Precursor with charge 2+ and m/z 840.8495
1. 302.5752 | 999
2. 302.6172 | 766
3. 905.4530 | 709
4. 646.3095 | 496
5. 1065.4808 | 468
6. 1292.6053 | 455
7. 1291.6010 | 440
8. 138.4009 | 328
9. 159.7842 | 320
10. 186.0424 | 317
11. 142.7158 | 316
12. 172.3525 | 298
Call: C[+57.0215]DNPEC[+57.0215]PRPTC[+57.0215]FK - 90%
Mods: carbamidomethylation on C1, carbamidomethylation on C6 and carbamidomethylation on C11 | Elemental formula: C68H105N21O23S3 | Backbone bonds with an ion: 3 of 12 | Source protein: Eukaryotic translation initiation factor 2 subunit gamma (ASPBRDRAFT_66284, A0A1L9UHY7) | Organism: Aspergillus brasiliensis | Precursor neutral mass: 1679.684 Da | Residues whose order the peaks leave open: C1-N3, P4-E5, P7-K13
Annotated peaks: 905.4530 -> y(7) | 1065.4808 -> y(8) | 1291.6010 -> y(10) | 646.3095 -> y(10) 2+ | 1292.6053 -> y(10) isotope

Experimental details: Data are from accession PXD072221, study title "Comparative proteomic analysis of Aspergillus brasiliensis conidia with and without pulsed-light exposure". The analysed material came from Aspergillus brasiliensis CBS 101740. Sample details: strain: CBS 101740; material: conidia; treatment: untreated control; dose: 0 J/cm2. enzyme=trypsin. The spectra were recorded on Q Exactive HF.